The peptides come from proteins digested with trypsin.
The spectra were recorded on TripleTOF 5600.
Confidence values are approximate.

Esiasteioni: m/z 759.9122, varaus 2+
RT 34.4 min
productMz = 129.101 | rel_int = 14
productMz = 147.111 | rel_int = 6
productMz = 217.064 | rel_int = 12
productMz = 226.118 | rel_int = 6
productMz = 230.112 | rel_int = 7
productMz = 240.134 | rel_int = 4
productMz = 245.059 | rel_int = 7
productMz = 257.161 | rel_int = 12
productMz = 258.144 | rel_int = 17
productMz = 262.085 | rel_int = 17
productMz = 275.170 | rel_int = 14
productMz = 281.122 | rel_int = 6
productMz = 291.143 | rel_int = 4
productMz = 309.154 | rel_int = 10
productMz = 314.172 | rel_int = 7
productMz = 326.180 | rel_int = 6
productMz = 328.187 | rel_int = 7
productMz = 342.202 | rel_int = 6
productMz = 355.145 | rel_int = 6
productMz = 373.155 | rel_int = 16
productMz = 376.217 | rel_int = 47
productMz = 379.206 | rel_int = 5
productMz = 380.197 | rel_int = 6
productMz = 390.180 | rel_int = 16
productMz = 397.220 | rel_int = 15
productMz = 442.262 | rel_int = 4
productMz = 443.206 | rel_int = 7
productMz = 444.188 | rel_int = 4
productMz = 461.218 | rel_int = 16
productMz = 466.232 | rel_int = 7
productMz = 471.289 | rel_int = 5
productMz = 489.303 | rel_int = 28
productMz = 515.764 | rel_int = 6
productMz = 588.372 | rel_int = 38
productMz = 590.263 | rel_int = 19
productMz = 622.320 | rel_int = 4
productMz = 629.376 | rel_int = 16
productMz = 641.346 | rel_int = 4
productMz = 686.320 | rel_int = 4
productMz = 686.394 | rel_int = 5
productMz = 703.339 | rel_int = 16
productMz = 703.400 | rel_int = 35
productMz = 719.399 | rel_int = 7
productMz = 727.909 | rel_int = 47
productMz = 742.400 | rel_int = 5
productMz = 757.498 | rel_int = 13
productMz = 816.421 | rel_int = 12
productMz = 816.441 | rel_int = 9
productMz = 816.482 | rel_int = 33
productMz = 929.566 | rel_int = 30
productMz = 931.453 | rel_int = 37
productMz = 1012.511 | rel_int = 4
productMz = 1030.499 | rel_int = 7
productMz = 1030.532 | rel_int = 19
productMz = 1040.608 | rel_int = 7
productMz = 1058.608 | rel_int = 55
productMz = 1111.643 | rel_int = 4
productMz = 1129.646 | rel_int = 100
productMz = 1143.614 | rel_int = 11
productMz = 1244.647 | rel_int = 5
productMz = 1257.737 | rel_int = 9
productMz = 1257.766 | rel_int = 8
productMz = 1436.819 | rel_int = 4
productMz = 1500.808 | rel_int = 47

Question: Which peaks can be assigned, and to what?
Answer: [(147.111, "y1"), (275.170, "y2"), (376.217, "y3"), (489.303, "y4"), (588.372, "y5"), (703.400, "y6"), (816.482, "y7"), (929.566, "y8"), (1058.608, "y9"), (1129.646, "y10"), (1257.737, "y11"), (629.376, "y11++"), (686.394, "y12++"), (262.085, "b2"), (390.180, "b3"), (461.218, "b4"), (590.263, "b5"), (703.339, "b6"), (816.421, "b7"), (931.453, "b8"), (466.232, "b8++"), (1030.532, "b9"), (515.764, "b9++"), (1143.614, "b10"), (1244.647, "b11"), (129.101, "y1-H2O"), (257.161, "y2-H2O"), (258.144, "y2-NH3"), (471.289, "y4-H2O"), (1040.608, "y9-H2O"), (1111.643, "y10-H2O"), (245.059, "b2-NH3"), (326.180, "b3-CH4SO"), (373.155, "b3-NH3"), (397.220, "b4-CH4SO"), (443.206, "b4-H2O"), (444.188, "b4-NH3"), (686.320, "b6-NH3"), (1012.511, "b9-H2O"), (727.909, "precursor-CH4SO++"), (230.112, "TQ internal"), (314.172, "AEL internal"), (328.187, "IDV internal"), (342.202, "LID internal"), (442.262, "KAEL internal")]

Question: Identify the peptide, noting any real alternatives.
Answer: M[Oxidation]NKAELIDVLTQK (99%)

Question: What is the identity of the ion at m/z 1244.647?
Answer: m/z 1244.647 represents b11, namely the first 11 residues (MNKAELIDVLT), charge 1+.

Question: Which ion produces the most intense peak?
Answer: The peak at m/z 1129.646 is y10: the last 10 residues (AELIDVLTQK), charge 1+.

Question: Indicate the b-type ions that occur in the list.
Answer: b2, b3, b4, b5, b6, b7, b8, b9, b10 and b11.

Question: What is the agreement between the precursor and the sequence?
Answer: Taking 759.9134 as the calculated m/z, the error equals -1.6 ppm.